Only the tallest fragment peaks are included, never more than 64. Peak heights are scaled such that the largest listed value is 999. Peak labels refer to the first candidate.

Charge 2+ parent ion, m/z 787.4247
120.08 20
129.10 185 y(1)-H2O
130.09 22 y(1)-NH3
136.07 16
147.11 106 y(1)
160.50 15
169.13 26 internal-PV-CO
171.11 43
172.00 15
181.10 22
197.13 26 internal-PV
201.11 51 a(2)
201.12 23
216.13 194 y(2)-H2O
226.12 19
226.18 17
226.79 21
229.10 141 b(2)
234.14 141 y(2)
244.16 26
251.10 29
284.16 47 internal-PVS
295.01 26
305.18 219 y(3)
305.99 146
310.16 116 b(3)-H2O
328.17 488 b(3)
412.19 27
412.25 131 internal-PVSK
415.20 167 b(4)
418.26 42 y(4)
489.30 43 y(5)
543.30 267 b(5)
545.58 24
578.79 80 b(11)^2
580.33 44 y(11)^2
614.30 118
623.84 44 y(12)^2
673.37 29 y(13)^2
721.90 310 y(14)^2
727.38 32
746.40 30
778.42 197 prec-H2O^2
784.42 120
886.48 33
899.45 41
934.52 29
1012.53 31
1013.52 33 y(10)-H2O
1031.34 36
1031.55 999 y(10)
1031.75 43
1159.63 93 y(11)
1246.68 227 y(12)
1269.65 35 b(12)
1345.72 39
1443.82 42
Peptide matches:
1. MPVSKPTSWAAIASK	almost certain
Modified residues: none
Formula: C71H116N18O20S
Theoretical neutral mass: 1572.8334 Da
Precursor mass error: +0.9 ppm
Intensity explained: 81%
Organism: Homo sapiens
Residues the ladder does not order: P6-A10

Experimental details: The specimen is from Homo sapiens. The data were collected using HCD fragmentation.